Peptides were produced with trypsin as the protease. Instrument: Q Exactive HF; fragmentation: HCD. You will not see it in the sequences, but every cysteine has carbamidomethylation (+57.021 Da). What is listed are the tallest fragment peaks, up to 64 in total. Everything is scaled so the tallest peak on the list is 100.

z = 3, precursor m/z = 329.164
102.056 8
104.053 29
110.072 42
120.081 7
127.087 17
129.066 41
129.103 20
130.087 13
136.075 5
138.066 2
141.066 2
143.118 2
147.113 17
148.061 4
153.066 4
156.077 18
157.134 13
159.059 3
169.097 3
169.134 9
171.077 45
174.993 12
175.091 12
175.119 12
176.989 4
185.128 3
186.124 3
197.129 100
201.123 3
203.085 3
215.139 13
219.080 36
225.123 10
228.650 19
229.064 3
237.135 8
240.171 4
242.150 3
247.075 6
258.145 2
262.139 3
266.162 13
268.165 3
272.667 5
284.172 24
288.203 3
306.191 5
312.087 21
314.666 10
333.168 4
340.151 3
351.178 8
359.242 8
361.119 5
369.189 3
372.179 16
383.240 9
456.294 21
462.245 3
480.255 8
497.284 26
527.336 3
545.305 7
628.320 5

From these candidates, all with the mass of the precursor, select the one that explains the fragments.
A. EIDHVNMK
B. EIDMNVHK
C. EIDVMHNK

Selected: B, EIDMNVHK. Totals of matched b and y ions: 4 for A, 7 for B and 4 for C.

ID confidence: secure
Identified fragments: {"a1": 102.056, "Imm-M": 104.053, "Imm-H": 110.072, "y1-H2O": 129.103, "y1-NH3": 130.087, "y1": 147.113, "a2": 215.139, "b2-H2O": 225.123, "y2-H2O": 266.162, "y2": 284.172, "y5^2": 314.666, "b3-H2O": 340.151, "internal-NVH": 351.178, "internal-DMN": 361.119, "y6^2": 372.179, "y3": 383.240, "y4-NH3": 480.255, "y4": 497.284, "y5": 628.320}